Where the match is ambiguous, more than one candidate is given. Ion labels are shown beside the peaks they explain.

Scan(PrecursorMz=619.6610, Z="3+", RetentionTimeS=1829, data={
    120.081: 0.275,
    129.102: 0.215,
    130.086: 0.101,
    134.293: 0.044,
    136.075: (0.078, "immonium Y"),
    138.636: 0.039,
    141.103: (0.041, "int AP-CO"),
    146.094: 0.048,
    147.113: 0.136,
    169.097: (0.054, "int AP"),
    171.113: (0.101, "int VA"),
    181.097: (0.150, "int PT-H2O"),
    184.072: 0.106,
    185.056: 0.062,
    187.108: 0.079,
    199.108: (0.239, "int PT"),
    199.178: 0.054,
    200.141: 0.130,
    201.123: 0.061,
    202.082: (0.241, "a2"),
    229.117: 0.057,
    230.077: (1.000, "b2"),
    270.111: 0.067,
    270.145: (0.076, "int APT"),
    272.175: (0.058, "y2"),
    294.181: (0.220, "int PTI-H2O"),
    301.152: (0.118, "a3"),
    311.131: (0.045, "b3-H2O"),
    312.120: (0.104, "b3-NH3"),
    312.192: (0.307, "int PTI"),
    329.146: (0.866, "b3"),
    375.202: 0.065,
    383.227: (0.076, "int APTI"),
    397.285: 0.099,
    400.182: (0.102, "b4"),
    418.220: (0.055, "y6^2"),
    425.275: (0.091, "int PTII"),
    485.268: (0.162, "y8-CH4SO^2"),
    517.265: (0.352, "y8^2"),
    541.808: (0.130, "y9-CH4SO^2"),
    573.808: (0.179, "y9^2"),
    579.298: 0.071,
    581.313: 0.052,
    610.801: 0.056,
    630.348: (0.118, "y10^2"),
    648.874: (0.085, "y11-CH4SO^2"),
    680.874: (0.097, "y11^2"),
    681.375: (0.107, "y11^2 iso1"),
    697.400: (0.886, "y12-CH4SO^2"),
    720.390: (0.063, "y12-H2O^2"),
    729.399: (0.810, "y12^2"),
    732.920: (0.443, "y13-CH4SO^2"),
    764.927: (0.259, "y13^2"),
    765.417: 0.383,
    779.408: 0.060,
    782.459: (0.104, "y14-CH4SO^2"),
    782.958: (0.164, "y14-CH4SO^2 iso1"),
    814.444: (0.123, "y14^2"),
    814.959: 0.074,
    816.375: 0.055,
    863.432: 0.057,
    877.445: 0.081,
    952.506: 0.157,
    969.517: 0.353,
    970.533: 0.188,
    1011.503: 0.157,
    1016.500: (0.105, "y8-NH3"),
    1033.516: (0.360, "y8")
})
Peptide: NDVAPTIIPTPM(+15.99)YRPR (confident)
Mods: oxidation on M12
Molecular formula: C82H133N23O24S
Calculated mass: 1855.9615 Da
Error: -0.2 ppm
Cleavages seen: 9 of 15
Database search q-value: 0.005
Source protein: Cadherin-3 (CDH3, P22223)
Protein positions: 732-747

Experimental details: The sample was obtained from Homo sapiens. Sample conditions: strain: A431; treatment: BH3-mimetic cocktail (ABT-737 plus S63845); dose: 2.5 µM ABT-737, 0.5 µM S63845. Proteins were subjected to digestion with trypsin. The fragmentation method was HCD, and the measurements were made on Orbitrap Eclipse.